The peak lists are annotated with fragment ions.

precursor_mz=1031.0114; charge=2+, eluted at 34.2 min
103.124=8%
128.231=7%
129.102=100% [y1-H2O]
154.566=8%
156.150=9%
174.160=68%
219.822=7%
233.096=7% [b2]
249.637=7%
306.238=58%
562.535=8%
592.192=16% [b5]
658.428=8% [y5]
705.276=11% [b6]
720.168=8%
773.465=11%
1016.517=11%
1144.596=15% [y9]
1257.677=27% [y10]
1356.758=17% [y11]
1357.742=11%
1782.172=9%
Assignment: TMDEDIVIQQDDEIRLK
Match confidence: 90%
Alternatives: none in contention
Molecular formula: C86H145N23O33S; Error: -0.6 ppm; Protein match: DNA-directed RNA polymerase II subunit RPB7 (Polr2g, P62488); Location: 130-146; Neutral mass: 2060.008 Da

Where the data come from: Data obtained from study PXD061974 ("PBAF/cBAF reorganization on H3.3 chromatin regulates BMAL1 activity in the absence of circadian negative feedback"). Organism: Mus musculus. The study asks which chromatin remodelers associate with histone variant H3.3 and the clock factor CLOCK-BMAL1 in mouse liver across the circadian cycle and without PER-mediated negative feedback. H3.3 nucleosome complexes were natively purified by HA-tag pull-down from liver nuclei of FLAG-HA-H3.3A mice at CT8 and CT20 and from FLAG-HA-H3.3A Per1/Per2 knockout mice at CT20. Untagged wild-type livers served as the negative control; two biological replicates per condition were each injected in triplicate. Recorded for this sample: material: liver nuclei (MNase-digested chromatin extract); genotype: FLAG-HA-H3.3A heterozygous; treatment: native anti-HA pull-down (bait FLAG-HA-H3.3A nucleosomes); time: CT20; setting: constant darkness after 12 h light-dark entrainment. Peptides were produced with trypsin as the protease. Instrument = Q Exactive HF.